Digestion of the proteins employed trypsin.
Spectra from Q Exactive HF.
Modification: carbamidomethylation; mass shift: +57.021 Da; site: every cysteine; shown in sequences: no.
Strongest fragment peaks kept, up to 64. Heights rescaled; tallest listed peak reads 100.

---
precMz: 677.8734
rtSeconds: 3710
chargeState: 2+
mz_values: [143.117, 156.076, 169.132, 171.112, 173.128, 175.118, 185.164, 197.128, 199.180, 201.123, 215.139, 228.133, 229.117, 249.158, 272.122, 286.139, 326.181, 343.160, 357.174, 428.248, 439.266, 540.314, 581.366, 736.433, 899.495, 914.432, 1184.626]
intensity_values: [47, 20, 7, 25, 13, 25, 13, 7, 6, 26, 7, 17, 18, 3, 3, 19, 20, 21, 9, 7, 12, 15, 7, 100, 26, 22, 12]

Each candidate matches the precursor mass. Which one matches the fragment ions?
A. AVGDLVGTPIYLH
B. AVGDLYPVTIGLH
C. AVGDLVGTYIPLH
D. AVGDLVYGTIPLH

Answer: B

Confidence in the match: 99%
Peak assignments: 736.43 (y7), 143.12 (a2), 201.12 (internal VT), 899.50 (y8), 171.11 (b2), 343.16 (b4), 326.18 (y3), 156.08 (y1), 286.14 (internal GDL), 229.12 (internal DL), 228.13 (b3), 540.31 (y5), 173.13 (internal VT-CO), 439.27 (y4), 1184.63 (y11), 169.13 (internal PV-CO), 581.37 (internal PVTIGL), 215.14 (internal TI), 197.13 (internal PV), 272.12 (internal VGD)